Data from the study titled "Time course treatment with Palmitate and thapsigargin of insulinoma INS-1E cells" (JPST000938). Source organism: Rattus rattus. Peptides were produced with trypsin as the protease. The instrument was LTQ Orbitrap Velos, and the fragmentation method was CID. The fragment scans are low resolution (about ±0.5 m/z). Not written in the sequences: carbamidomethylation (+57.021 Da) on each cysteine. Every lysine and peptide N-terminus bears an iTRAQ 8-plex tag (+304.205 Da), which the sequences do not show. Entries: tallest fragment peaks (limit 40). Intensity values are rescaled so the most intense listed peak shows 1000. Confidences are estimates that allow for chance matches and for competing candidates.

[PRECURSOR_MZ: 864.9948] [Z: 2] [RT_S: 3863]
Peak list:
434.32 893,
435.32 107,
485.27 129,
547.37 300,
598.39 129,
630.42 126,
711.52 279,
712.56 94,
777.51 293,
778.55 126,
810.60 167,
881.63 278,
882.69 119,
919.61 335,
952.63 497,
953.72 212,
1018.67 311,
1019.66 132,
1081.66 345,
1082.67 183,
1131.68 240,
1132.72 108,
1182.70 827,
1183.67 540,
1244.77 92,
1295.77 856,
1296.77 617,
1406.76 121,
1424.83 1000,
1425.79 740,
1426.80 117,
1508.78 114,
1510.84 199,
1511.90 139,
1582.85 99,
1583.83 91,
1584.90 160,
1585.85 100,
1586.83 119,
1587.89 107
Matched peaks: 434.32 = b1 | 435.32 = b1 13C | 485.27 = y3 | 547.37 = b2 | 598.39 = y4 | 630.42 = b3-H2O | 711.52 = y5 | 712.56 = y5 13C | 777.51 = b4 | 778.55 = b4 13C | 810.60 = y6 | 881.63 = y7 | 882.69 = y7 13C | 919.61 = b6 | 952.63 = y8 | 953.72 = y8 13C | 1018.67 = b7 | 1019.66 = b7 13C | 1081.66 = y9 | 1082.67 = y9 13C | 1131.68 = b8 | 1132.72 = b8 13C | 1182.70 = y10 | 1183.67 = y10 13C | 1244.77 = b9 | 1295.77 = y11 | 1296.77 = y11 13C
Proposed peptide: EITEAAVLLFYR (confidence 99%)
Chemical formula: C74[13C]7H129N18[15N]O22
Monoisotopic mass: 1727.9765 Da
Precursor mass error: -0.8 ppm
Backbone bonds with an ion: 9 of 11
Residues the ladder does not order: F10-R12